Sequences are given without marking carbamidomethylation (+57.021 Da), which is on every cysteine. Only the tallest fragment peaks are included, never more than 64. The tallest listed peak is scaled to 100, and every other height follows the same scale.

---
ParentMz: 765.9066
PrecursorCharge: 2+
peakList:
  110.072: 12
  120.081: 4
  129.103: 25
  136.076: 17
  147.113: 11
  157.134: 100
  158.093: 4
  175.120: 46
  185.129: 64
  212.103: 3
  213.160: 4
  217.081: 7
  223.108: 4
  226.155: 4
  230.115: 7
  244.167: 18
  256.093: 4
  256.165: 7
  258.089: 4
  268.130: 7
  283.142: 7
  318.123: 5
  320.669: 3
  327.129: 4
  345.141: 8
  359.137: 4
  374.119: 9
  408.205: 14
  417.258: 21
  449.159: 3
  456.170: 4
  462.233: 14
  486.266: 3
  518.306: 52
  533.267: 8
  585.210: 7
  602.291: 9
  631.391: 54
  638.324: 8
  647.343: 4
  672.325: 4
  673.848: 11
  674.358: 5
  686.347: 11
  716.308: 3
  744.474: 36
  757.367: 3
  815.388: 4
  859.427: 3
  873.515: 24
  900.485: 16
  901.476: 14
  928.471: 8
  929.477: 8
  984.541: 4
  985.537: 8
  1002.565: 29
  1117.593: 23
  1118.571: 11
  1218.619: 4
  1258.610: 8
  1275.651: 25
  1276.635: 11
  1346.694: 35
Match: AIAGTDEEIITGGKR
Assignment confidence: firm
Elemental formula: C64H111N19O24; Share of listed intensity explained: 66%; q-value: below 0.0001; Protein's organism: Neurospora crassa; Stretches of unproven order: A1-I2, G12-K14
Peak annotations: 157.134 (a2+); 158.093 (y1-NH3+); 175.120 (y1+); 185.129 (b2+); 212.103 (internal AGT-H2O); 217.081 (internal TD); 230.115 (internal AGT); 256.165 (b3+); 345.141 (internal AGTD); 374.119 (internal DEE); 417.258 (y4+); 518.306 (y5+); 631.391 (y6+); 638.324 (y12++); 673.848 (y13++); 744.474 (y7+); 873.515 (y8+); 984.541 (y9-H2O+); 985.537 (y9-NH3+); 1002.565 (y9+); 1117.593 (y10+); 1218.619 (y11+); 1258.610 (y12-NH3+); 1275.651 (y12+); 1346.694 (y13+)

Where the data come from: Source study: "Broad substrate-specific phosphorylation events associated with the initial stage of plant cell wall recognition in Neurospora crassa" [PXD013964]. Derived from Neurospora crassa. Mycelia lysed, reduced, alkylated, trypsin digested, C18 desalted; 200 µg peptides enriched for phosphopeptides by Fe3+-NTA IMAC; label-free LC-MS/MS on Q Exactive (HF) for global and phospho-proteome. Sample details: strain: FGSC 2489; genotype: wild type; medium: Vogel's salts, pre-grown on 2% sucrose; treatment: D-xylose; dose: 2 mM; time: 2 minute. Digestion enzyme: trypsin.